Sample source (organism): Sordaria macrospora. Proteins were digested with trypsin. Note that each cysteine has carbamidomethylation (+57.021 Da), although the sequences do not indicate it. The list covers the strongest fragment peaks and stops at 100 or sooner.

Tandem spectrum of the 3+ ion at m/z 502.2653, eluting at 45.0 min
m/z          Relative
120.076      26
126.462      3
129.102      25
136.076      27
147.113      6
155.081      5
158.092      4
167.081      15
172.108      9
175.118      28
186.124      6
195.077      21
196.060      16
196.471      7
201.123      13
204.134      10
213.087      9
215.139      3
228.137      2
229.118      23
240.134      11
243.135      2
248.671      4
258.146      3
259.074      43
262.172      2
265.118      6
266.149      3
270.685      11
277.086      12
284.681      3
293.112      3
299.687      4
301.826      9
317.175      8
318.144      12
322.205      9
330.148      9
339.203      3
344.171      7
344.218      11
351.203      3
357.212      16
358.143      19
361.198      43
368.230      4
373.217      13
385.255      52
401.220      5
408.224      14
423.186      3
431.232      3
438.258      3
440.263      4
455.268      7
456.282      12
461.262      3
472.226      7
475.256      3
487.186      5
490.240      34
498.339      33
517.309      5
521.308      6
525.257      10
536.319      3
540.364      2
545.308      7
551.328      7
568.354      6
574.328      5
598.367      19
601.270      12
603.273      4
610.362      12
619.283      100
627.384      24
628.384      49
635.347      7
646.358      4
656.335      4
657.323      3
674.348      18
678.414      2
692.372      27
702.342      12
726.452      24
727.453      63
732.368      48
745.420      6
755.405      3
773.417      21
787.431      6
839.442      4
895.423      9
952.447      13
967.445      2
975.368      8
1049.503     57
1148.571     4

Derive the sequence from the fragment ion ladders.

The neutral mass of the precursor (m/z 502.2653, 3+) is 1503.774 Da.

y ladder as read from the C-terminus, with water plus a proton (19.018) as the base:
y1 175.118: +156.100 = R
y2 361.198: +186.080 = W
y3 490.240: +129.042 = E
y4 619.283: +129.043 = E
y5 732.368: +113.085 = L/I
y6 895.423: +163.055 = Y
y7 952.447: +57.024 = G
y8 1049.503: +97.056 = P
y9 1148.571: +99.068 = V
Going from the last y ion to the whole peptide (MH+): 356.21 = a gap, left open

From the N-terminus, the b series, with one proton (1.007) as its origin:
b2 229.118: +228.111 = a gap that may be D + L/I, or E + V, or M + P (this step gives no order)
b3 357.212: +128.094 = K
b4 456.282: +99.070 = V
b? 773.417: +317.135 = a gap that may be M + W (this step gives no order)

That gives [228.111]KVPGYLEEWR; these steps do not settle the rest. Mass does not tell L from I, so L stands for either.

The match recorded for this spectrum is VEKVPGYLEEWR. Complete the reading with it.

228.111 = VE (calculated 228.111)
The whole peptide comes to 1503.772 Da, against 1503.774 measured.

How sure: 0.99
Interpreted peaks:
m/z 619.283: y4
m/z 1049.503: y8
m/z 732.368: y5
m/z 361.198: y2
m/z 490.240: y3
m/z 175.118: y1
m/z 136.076: imm(Y)
m/z 229.118: b2
m/z 773.417: b7
m/z 357.212: b3
m/z 952.447: y7
m/z 201.123: a2
m/z 456.282: b4
m/z 601.270: y4-H2O
m/z 318.144: internal-PGY
m/z 525.257: y8++
m/z 895.423: y6
m/z 344.171: y2-NH3
m/z 472.226: y3-H2O
m/z 745.420: a7
m/z 158.092: y1-NH3
m/z 1148.571: y9
m/z 755.405: b7-H2O
m/z 657.323: b11-NH3++
m/z 339.203: b3-H2O